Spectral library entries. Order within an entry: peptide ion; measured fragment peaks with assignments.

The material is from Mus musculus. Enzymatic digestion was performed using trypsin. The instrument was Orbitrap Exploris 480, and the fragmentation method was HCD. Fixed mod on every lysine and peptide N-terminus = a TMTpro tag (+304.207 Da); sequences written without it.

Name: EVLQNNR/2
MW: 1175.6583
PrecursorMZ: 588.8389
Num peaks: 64
101.072 100 imm(Q)
110.072 407
112.088 198 imm(R-NH3)
115.087 91
116.071 117
136.076 151
158.093 221 y1-NH3+
159.092 80
170.061 121
175.119 999 y1+
230.148 159
230.171 173
233.181 105
242.150 69
243.109 61
255.109 75
272.136 120 y2-NH3+
278.675 139
289.162 108 y2+
305.214 173 cleaved tag
362.236 451
366.214 65
375.236 108
386.179 177 y3-NH3+
388.288 70
400.220 63
403.206 103 y3+
409.220 75
434.258 269 b1+
451.321 171
459.290 82
468.279 88
480.184 66
495.233 80
497.212 92
505.332 68 a2+
514.238 119 y4-NH3+
523.300 70
531.263 82 y4+
533.328 402 b2+
548.374 95
570.326 82
603.326 68
610.295 74
620.354 113
644.349 94 y5+
646.412 267 b3+
717.405 81
743.418 369 y6+
774.471 106 b4+
814.459 63
944.493 62
997.517 75
998.502 204
1002.517 108
1003.522 137
1004.523 204
1014.482 74
1014.536 210
1015.479 239
1015.530 747
1019.543 516
1020.545 607
1021.549 667
Conf.: 0.99